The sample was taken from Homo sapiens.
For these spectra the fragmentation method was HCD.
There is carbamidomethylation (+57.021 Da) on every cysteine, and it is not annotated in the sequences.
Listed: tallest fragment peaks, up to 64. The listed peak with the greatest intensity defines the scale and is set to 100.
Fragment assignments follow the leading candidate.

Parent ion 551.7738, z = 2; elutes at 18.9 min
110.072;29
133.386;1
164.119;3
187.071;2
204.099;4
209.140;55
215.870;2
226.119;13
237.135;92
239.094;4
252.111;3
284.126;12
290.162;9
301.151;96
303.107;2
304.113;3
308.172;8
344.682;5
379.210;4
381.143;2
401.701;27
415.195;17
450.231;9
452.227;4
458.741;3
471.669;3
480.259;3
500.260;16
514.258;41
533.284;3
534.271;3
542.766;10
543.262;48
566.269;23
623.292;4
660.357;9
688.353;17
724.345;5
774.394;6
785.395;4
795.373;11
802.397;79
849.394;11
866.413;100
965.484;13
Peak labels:
110.072	H immonium
187.071	y2-NH3
204.099	y2
209.140	a2
226.119	internal PQ
237.135	b2
252.111	internal HN
284.126	y3-NH3
290.162	b3-H2O
301.151	y3
308.172	b3
344.682	b7 2+
379.210	b4
401.701	b8 2+
415.195	y4
450.231	b9 2+
480.259	b5
514.258	b10 2+
533.284	b6-H2O
542.766	precursor-H2O 2+
543.262	precursor-NH3 2+
623.292	y6
660.357	a7
688.353	b7
724.345	y7
795.373	y8
802.397	b8
849.394	y9-NH3
866.413	y9
965.484	y10
Match: HVAATAHNPQG
ID confidence: 99%
Other contenders: none found
Calculated monoisotopic mass: 1101.5316 Da
Mass error: +1.4 ppm
Intensity explained: 90%
Protein match: Transmembrane emp24 domain-containing protein 6 (TMED6, Q8WW62)
Species: Homo sapiens
Precursor neutral mass: 1101.533 Da
Residues the ladder does not order: A6-H7